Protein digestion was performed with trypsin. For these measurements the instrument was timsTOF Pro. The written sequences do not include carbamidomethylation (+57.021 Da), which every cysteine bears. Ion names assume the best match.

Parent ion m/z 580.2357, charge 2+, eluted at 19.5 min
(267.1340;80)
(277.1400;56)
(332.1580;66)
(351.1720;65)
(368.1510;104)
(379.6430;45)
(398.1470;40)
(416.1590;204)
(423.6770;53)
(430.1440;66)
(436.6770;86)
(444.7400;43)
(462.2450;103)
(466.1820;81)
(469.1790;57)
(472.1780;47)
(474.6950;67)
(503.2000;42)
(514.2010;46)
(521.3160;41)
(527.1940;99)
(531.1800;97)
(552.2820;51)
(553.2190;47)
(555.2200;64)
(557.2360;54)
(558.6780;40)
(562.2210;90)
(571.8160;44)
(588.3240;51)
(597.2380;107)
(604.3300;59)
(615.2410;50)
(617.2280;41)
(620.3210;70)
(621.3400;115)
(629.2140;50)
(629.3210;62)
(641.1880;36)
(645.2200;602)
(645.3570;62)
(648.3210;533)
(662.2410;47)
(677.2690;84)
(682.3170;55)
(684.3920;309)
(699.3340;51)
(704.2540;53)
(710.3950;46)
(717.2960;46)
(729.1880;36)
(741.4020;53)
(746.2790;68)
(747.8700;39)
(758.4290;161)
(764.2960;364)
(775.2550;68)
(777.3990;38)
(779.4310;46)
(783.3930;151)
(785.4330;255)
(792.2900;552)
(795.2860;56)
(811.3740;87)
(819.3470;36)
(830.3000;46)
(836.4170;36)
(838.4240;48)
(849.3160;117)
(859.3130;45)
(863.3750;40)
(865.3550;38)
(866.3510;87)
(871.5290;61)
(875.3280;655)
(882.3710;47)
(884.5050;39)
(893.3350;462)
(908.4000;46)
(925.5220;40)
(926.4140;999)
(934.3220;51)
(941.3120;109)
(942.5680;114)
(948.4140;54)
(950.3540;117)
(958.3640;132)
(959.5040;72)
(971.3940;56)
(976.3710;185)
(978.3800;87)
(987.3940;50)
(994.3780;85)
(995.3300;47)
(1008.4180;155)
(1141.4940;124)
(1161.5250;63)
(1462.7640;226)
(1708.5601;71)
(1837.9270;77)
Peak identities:
267.1340 → y2 +TF
416.1590 → b3 +DYH
531.1800 → b4 +D
645.2200 → b5 +N
792.2900 → b6 +F
893.3350 → b7 +T
994.3780 → b8 +T
863.3750 → y7-H2O
514.2010 → y8-NH3++
398.1470 → b3-H2O
775.2550 → b6-NH3
875.3280 → b7-H2O
976.3710 → b8-H2O
617.2280 → a5
764.2960 → a6
Matches:
* DYHDNFTTF - 99%
Modifications: none; Molecular formula: C53H66N12O18; Theoretical neutral mass: 1158.4618 Da; Mass error: -4.3 ppm; Intensity explained: 31%; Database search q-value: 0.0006; Peptide ends: one end was not made by the enzyme; Stretches of unproven order: D1-H3